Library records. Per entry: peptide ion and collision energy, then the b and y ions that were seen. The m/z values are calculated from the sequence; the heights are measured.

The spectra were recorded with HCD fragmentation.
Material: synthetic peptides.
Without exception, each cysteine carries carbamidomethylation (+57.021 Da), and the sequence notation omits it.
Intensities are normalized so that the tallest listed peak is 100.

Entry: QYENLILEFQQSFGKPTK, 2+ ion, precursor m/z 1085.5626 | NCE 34
147.113 19 y1
248.160 16 y2
292.129 30 b2
345.213 95 y3
421.172 30 b3
473.308 19 y4
530.330 37 y5
535.215 25 b4
648.299 33 b5
677.398 25 y6
761.383 19 b6
764.430 27 y7
892.489 28 y8
1003.509 20 b8
1020.547 17 y9
1021.533 14 y17^2
1167.616 46 y10
1278.636 15 b10
1296.658 62 y11
1409.742 100 y12
1522.826 37 y13
1749.953 12 y15

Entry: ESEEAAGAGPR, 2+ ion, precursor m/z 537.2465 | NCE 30
175.119 2 y1
217.082 12 b2
272.172 6 y2
329.193 26 y3
346.124 8 b3
400.230 11 y4
457.252 84 y5
475.167 3 b4
528.289 100 y6
599.326 77 y7
728.369 62 y8
857.411 21 y9
944.443 6 y10

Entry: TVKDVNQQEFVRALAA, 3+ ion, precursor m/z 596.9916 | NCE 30
161.092 52 y2
201.123 39 b2
329.182 8 b6^2
329.218 4 b3
393.211 31 b7^2
444.245 16 b4
457.241 16 b8^2
501.314 26 y5
521.762 9 b9^2
543.314 18 b5
600.383 43 y6
657.357 20 b6
722.881 11 b12^2
747.451 100 y7
758.399 38 b13^2
785.415 14 b7
794.926 22 y14^2
814.941 23 b14^2
850.460 12 b15^2
876.494 78 y8
913.474 5 b8
1004.552 22 y9
1042.516 4 b9

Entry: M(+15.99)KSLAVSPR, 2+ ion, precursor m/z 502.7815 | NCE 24
272.172 5 y2
276.138 45 b2
359.204 24 y3
363.170 14 b3
429.264 4 y8^2
458.272 19 y4
476.254 9 b4
529.309 30 y5
547.291 8 b5
642.393 35 y6
646.359 12 b6
729.425 100 y7
733.391 4 b7

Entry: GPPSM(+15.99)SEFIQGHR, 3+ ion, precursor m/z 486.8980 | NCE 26
155.081 16 b2
175.119 2 y1
305.675 1 y5^2
369.199 9 y3
379.209 1 y6^2
497.258 14 y4
560.764 4 y9^2
604.280 9 y10^2
610.342 4 y5
652.806 100 y11^2
702.276 3 b7
757.410 5 y6
849.345 6 b8
973.485 3 y8

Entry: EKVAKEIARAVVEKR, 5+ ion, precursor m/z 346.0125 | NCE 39
175.119 100 y1
186.120 4 b5^3
229.134 1 b6^3
258.145 7 b2
303.214 69 y2
310.194 3 y8^3
351.219 6 y6^2
357.213 5 b3
428.250 5 b4
432.257 29 y3
464.788 19 y8^2
490.303 1 y13^3
513.309 8 b9^2
521.330 11 y9^2
531.325 14 y4
585.851 12 y10^2
598.362 4 b11^2
630.393 4 y5
649.899 1 y11^2
701.430 6 y6
869.509 1 b8

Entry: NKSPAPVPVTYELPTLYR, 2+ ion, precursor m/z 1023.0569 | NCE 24
175.119 11 y1
243.145 42 b2
330.177 55 b3
338.182 5 y2
498.267 40 b5
595.320 3 b6
649.367 23 y5
676.366 14 y11^2
694.388 49 b7
762.451 14 y6
774.427 18 y13^2
809.946 5 y14^2
858.472 86 y15^2
890.509 6 b9
891.493 6 y7
901.988 60 y16^2
966.035 9 y17^2
1054.557 5 y8
1154.620 3 b11
1155.604 16 y9
1254.673 3 y10
1283.663 7 b12
1351.726 100 y11
1396.747 10 b13
1547.847 59 y13
1618.884 4 y14
1715.937 57 y15
1802.969 14 y16
1870.995 2 b17

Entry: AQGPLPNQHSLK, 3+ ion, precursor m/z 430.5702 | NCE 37
147.113 31 y1
200.103 46 b2
257.124 10 b3
260.197 10 y2
347.229 23 y3
363.698 4 y6^2
412.225 56 y7^2
468.767 2 y8^2
484.288 37 y4
612.346 12 y5
726.389 29 y6
806.416 13 b8
823.442 100 y7
936.526 8 y8

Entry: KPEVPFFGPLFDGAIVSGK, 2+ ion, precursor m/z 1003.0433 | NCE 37
147.113 21 y1
204.134 41 y2
226.155 49 b2
291.166 100 y3
355.198 33 b3
390.235 50 y4
454.266 81 b4
500.269 8 b9^2
503.319 16 y5
551.319 3 b5
556.811 5 b10^2
574.356 5 y6
630.345 8 b11^2
631.377 44 y7
698.387 9 b6
716.369 6 b13^2
746.404 21 y8
776.414 4 y15^2
845.456 15 b7
893.473 10 y9
902.477 22 b8
1103.609 12 y11
1112.614 8 b10
1160.631 19 y12
1259.682 4 b11
1307.699 9 y13
1374.709 6 b12
1454.768 3 y14
1502.768 11 b14
1551.821 16 y15
1615.852 3 b15

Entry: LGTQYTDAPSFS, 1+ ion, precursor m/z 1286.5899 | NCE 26
253.118 4 y2
272.160 2 b3
340.150 1 y3
400.219 12 b4
437.203 68 y4
508.240 23 y5
563.282 18 b5
623.267 1 y6
664.330 19 b6
724.315 13 y7
779.357 39 b7
850.394 100 b8
887.378 14 y8
947.447 6 b9
1015.437 2 y9
1034.479 8 b10
1181.547 15 b11

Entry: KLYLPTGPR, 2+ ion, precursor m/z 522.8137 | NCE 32
175.119 11 y1
242.186 9 b2
264.150 3 y5^2
272.172 1 y2
387.231 4 b7^2
405.250 5 b3
430.241 3 y4
518.334 10 b4
527.294 75 y5
640.378 30 y6
803.441 100 y7
916.525 50 y8

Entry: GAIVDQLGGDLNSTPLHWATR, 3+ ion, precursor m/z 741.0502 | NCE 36
129.066 7 b2
175.119 14 y1
242.150 71 b3
276.167 11 y2
335.675 5 y5^2
341.218 8 b4
347.204 25 y3
392.217 2 y6^2
440.743 9 y7^2
456.245 7 b5
491.267 4 y8^2
533.283 42 y4
584.304 4 b6
591.804 4 y10^2
648.346 5 y11^2
670.342 26 y5
734.371 2 y13^2
762.881 11 y14^2
783.426 9 y6
819.423 7 y15^2
880.479 100 y7
883.453 2 y16^2
981.526 19 y8
1068.558 34 y9
1182.601 28 y10
1295.686 9 y11
1410.712 2 y12
1467.734 6 y13
1524.755 13 y14
1637.839 2 y15

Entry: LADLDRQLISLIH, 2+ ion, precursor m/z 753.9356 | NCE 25
156.077 100 y1
185.128 4 b2
269.161 24 y2
300.155 2 b3
382.245 4 y3
469.277 20 y4
490.306 4 y8^2
519.801 4 b9^2
563.317 10 b10^2
604.362 16 y10^2
619.859 6 b11^2
661.875 4 y11^2
676.401 4 b12^2
925.510 8 b8
1038.594 20 b9
1125.626 8 b10
1238.710 27 b11
1351.794 69 b12

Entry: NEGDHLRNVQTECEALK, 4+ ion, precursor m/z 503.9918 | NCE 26
147.113 18 y1
244.093 10 b2
260.197 11 y2
310.657 14 y5^2
331.234 21 y3
388.523 10 b10^3
411.696 2 b7^2
425.702 2 y7^2
460.277 24 y4
468.718 2 b8^2
518.252 16 b9^2
533.275 6 y13^3
582.281 18 b10^2
590.625 67 y15^3
620.307 100 y5
632.805 14 b11^2
633.639 33 y16^3
674.338 3 y11^2
697.326 12 b12^2
730.880 7 y12^2
749.350 22 y6
777.342 2 b13^2
850.398 35 y7